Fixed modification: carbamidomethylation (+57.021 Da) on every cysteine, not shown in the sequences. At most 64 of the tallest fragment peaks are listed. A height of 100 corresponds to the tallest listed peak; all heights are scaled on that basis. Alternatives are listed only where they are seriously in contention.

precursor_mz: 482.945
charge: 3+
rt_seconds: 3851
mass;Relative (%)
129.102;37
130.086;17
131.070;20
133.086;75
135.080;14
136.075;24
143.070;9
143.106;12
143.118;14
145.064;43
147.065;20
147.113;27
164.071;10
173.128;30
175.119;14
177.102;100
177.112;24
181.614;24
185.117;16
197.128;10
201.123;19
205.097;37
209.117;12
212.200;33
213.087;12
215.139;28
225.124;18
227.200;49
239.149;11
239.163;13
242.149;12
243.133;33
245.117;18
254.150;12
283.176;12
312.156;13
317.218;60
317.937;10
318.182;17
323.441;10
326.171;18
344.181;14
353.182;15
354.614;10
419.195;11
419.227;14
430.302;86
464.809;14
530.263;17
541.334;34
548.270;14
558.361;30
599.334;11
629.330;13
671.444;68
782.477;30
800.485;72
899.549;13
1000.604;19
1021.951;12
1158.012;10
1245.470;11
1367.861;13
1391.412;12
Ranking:
  GFLETVELQIGLK (0.99)
Elemental formula: C67H111N15O20; Calculated monoisotopic mass: 1445.8130 Da; Matched intensity: 56%; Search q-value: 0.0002; Protein match: Large ribosomal subunit protein uL1 (RpL10Ab, Q9VTP4); Position in protein: 27-39; Measured neutral mass: 1445.813 Da; Order not fixed by the main ion series: G1-F2, G11-L12
Fragment assignments: y1 +K at 147.113; y3 +GL at 317.218; y4 +I at 430.302; y5 +Q at 558.361; y6 +L at 671.444; y7 +E at 800.485; y8 +V at 899.549; y9 +T at 1000.604; b2 +GF at 205.097; b3 +L at 318.182; b5 +ET at 548.270; y1-H2O at 129.102; y1-NH3 at 130.086; y5-NH3 at 541.334; y7-H2O at 782.477; b5-H2O at 530.263; b6-H2O at 629.330; a2 at 177.102; internal TV-CO at 173.128; internal TV at 201.123; internal LE-CO at 215.139; internal LE-H2O at 225.124; internal LQ at 242.149; internal LE at 243.133; internal LET-H2O at 326.171; internal LET at 344.181

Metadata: Sampled organism(s): Drosophila melanogaster. The sample: material: ovary; extract: streptavidin-enriched biotinylated peptides. Enzymatic digestion was performed using trypsin. Spectra from Orbitrap Eclipse, fragmentation method HCD.